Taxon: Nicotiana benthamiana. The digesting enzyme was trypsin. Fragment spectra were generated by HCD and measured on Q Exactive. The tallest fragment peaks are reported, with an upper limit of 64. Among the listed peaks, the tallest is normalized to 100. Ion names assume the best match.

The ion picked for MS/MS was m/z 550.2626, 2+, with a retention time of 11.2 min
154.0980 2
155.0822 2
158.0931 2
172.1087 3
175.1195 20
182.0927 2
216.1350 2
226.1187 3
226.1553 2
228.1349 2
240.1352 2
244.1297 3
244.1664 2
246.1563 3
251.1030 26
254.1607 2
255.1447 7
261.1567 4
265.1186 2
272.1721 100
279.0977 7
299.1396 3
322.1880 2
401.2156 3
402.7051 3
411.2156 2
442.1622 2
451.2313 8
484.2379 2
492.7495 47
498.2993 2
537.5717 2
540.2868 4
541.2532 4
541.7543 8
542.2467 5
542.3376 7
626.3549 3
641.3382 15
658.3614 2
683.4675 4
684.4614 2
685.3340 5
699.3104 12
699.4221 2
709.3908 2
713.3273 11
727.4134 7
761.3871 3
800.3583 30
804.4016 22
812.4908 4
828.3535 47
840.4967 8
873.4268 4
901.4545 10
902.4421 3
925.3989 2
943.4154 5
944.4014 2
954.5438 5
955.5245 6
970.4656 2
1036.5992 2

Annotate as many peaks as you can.
158.0931 y1-NH3, 175.1195 y1, 251.1030 a2, 254.1607 y2-H2O, 255.1447 y2-NH3, 265.1186 YT internal, 272.1721 y2, 279.0977 b2, 401.2156 y3, 402.7051 y6-NH3^2, 411.2156 y6^2, 442.1622 b3, 484.2379 y7-NH3^2, 492.7495 y7^2, 540.2868 y4-NH3, 541.2532 parent-H2O^2, 541.7543 parent-NH3^2, 641.3382 y5-NH3, 658.3614 y5, 699.3104 b5, 800.3583 a6, 804.4016 y6-NH3, 828.3535 b6, 925.3989 b7

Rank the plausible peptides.
DYYTREPR
Reliability: firm, 99%
Not ruled out: -

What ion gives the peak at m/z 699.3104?
m/z 699.3104 is due to b5, that is, the first 5 residues (DYYTR), charge 1+.

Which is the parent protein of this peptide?
Serine/arginine-rich SC35-like splicing factor SCL30A (LOC104238643, A0A1U7XKE7, Nicotiana sylvestris), residues 70 to 77 (not unique: other genes encoding it, 1).

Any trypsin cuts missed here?
No cut occurred after R5, so the count is 1.